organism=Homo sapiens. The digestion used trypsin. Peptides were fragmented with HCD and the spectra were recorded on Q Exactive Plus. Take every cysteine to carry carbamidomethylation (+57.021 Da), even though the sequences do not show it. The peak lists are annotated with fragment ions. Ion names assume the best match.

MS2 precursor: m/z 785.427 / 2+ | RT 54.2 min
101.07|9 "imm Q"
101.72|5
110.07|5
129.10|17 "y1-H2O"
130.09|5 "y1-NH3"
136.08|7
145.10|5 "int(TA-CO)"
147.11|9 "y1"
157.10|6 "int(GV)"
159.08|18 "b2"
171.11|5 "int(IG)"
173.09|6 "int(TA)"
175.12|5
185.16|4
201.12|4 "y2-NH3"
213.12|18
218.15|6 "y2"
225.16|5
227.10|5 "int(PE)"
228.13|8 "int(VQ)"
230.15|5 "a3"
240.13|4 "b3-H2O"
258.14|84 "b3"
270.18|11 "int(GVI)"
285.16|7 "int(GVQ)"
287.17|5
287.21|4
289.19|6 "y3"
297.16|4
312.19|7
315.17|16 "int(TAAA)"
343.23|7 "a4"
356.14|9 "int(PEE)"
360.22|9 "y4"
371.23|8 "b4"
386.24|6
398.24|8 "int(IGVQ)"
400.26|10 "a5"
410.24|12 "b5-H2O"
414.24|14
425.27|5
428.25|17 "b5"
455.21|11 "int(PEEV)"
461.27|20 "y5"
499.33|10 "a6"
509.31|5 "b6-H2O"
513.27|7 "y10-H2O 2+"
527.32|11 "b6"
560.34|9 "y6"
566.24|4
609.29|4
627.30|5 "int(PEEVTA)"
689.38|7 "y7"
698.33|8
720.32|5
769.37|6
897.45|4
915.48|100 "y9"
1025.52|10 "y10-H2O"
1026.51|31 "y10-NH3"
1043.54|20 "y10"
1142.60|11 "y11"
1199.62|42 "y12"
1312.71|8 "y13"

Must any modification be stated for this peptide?
No reportable modification.

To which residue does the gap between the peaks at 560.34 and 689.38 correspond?
The difference is 129.04, which corresponds to glutamate (E), residue mass 129.04.

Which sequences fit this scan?
TGVIGVQPEEVTAAAK
Chance of being right: 0.99